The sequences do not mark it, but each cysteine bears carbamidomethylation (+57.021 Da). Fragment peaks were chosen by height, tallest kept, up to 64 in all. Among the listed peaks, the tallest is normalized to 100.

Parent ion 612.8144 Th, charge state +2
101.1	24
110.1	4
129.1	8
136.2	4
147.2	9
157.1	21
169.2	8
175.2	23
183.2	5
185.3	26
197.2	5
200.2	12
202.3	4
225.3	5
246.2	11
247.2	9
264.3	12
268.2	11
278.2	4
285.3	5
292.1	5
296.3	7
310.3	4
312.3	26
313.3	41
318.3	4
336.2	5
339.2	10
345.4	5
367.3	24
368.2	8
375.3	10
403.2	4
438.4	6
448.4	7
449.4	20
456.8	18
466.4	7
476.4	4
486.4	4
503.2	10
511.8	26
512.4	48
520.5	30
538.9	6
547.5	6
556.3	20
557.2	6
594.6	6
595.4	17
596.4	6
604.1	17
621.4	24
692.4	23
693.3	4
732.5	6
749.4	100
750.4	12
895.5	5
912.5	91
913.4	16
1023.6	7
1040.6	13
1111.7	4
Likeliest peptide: LAQYGATAHHR
Posterior probability: 99%
PTMs: none
Calculated mass: 1223.6160 Da
Precursor error: -1.4 ppm
Explained intensity: 65%
Backbone bonds with an ion: 9 of 10
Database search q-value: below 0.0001
Labelled peaks: 110.1 (H immonium); 136.2 (Y immonium); 157.1 (y_1-H2O or a_2); 175.2 (y_1); 185.3 (b_2); 285.3 (a_3); 296.3 (b_3-NH3); 312.3 (y_2); 313.3 (b_3); 375.3 (y_7++); 448.4 (a_4); 449.4 (y_3); 456.8 (y_8++); 476.4 (b_4); 503.2 (y_4-NH3); 511.8 (y_9-H2O++); 520.5 (y_9++ or y_4); 556.3 (y_10++); 604.1 (precursor-H2O++); 621.4 (y_5); 692.4 (y_6); 693.3 (y_6 isotope); 732.5 (y_7-NH3); 749.4 (y_7); 750.4 (y_7 isotope); 912.5 (y_8); 1023.6 (y_9-NH3); 1040.6 (y_9); 1111.7 (y_10)

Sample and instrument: Sample conditions: organism: Salmonella enterica serovar Typhimurium; material: cells; medium: M9CA medium with glucose. Protease used: trypsin. Measured on Orbitrap Fusion Lumos. The fragment scans are low resolution (about ±0.5 m/z).